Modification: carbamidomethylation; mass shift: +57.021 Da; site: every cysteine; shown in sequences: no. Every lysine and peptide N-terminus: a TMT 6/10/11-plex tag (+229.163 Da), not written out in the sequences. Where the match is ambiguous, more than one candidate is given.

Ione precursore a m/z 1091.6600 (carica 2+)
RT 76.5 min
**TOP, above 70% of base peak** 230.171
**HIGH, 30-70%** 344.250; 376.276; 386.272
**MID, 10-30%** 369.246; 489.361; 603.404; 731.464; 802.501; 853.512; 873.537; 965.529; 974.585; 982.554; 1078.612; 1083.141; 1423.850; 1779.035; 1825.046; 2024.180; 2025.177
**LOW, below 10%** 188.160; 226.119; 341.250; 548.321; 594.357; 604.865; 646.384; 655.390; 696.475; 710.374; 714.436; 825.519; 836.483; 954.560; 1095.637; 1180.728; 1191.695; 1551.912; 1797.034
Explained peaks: y1 +K = 376.276 | y2 +L = 489.361 | y3 +N = 603.404 | y4 +Q = 731.464 | y5 +A = 802.501 | y6 +A = 873.537 | y7 +T = 974.585 | y14 = 1797.034 | b1 +R = 386.272 | b5 = 853.512 | b6 +E = 982.554 | b7 +L = 1095.637 | b7++ = 548.321 | b8++ +I = 604.865 | b9++ +T = 655.390 | y4-NH3 = 714.436 | y14-H2O = 1779.035 | b3-NH3 = 594.357 | b5-NH3 = 836.483 | b6-NH3 = 965.529 | b7-NH3 = 1078.612 | b8-NH3 = 1191.695 | b9-H2O++ = 646.384 | a5 = 825.519 | a6 = 954.560 | p-NH3++ = 1083.141 | int. PQ = 226.119 | int. PQLEEL = 710.374 | whole tag = 230.171
Ranking:
- RPQLEELITAAQNLK [0.99]
Mods: only the fixed ones
Molecular formula: C91[13C]8H170N24[15N]2O28
Monoisotopic mass: 2181.2887 Da
Precursor error: +7.7 ppm
Explained intensity: 74%
Cleavages seen: 11 of 14
Observed mass: 2181.305 Da
Residues whose order the peaks leave open: P2-E5

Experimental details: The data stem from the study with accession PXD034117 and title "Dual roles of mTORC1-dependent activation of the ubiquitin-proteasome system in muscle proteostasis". The sample was taken from Mus musculus. Recorded for this sample: material: skeletal muscle. Proteins were cut into peptides with trypsin. Acquisition was done on Q Exactive HF.